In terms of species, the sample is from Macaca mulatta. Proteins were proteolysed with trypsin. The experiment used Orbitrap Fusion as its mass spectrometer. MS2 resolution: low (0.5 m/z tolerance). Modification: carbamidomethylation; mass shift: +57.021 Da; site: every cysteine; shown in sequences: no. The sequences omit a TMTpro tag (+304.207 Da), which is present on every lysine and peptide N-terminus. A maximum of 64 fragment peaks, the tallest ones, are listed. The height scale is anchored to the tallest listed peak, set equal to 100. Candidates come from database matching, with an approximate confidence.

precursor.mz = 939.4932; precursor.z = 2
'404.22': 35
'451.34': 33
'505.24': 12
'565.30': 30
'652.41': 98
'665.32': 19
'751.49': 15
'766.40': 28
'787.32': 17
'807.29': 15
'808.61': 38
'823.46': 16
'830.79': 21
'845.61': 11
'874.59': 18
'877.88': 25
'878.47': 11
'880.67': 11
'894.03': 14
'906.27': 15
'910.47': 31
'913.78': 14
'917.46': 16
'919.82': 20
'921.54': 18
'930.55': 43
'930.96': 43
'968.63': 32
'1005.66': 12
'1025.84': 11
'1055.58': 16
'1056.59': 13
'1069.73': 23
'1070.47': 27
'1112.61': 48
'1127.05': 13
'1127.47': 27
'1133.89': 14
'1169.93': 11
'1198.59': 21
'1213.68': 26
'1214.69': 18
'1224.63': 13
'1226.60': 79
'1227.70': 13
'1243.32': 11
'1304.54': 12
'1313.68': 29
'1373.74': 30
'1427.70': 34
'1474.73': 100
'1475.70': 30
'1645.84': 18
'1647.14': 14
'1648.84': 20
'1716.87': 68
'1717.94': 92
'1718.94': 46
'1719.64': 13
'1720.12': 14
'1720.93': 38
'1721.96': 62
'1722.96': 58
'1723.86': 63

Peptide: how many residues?
The peptide is 12 residues long.

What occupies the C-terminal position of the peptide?
K = lysine.

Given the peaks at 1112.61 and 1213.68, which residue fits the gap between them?
Subtraction gives 101.07, which matches the residue mass of threonine (T) (101.05).

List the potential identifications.
1. VTCTGSCGVSNK: 0.99

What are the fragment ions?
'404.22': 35 b1
'451.34': 33 y1
'505.24': 12 b2
'565.30': 30 y2
'652.41': 98 y3
'665.32': 19 b3
'751.49': 15 y4
'766.40': 28 b4
'787.32': 17 unknown
'807.29': 15 unknown
'808.61': 38 y5
'823.46': 16 b5
'830.79': 21 unknown
'845.61': 11 unknown
'874.59': 18 unknown
'877.88': 25 unknown
'878.47': 11 unknown
'880.67': 11 unknown
'894.03': 14 unknown
'906.27': 15 unknown
'910.47': 31 b6
'913.78': 14 unknown
'917.46': 16 unknown
'919.82': 20 unknown
'921.54': 18 unknown
'930.55': 43 p-18(2+)
'930.96': 43 unknown
'968.63': 32 y6
'1005.66': 12 unknown
'1025.84': 11 unknown
'1055.58': 16 y7
'1056.59': 13 y7+i
'1069.73': 23 unknown
'1070.47': 27 b7
'1112.61': 48 y8
'1127.05': 13 unknown
'1127.47': 27 b8
'1133.89': 14 unknown
'1169.93': 11 unknown
'1198.59': 21 a9
'1213.68': 26 y9
'1214.69': 18 y9+i
'1224.63': 13 unknown
'1226.60': 79 b9
'1227.70': 13 b9+i
'1243.32': 11 unknown
'1304.54': 12 unknown
'1313.68': 29 b10
'1373.74': 30 y10
'1427.70': 34 b11
'1474.73': 100 y11
'1475.70': 30 y11+i
'1645.84': 18 unknown
'1647.14': 14 unknown
'1648.84': 20 unknown
'1716.87': 68 unknown
'1717.94': 92 unknown
'1718.94': 46 unknown
'1719.64': 13 unknown
'1720.12': 14 unknown
'1720.93': 38 unknown
'1721.96': 62 unknown
'1722.96': 58 unknown
'1723.86': 63 unknown

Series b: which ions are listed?
b1, b2, b3, b4, b5, b6, b7, b8, b9, b10 and b11.

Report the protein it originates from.
Arrestin domain-containing protein 1 (ARRDC1, H9ZFD9), residues 43 to 54.

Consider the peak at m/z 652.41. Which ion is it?
m/z 652.41, ion y3, the last 3 residues (SNK), charge 1+.

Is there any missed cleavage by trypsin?
None were missed.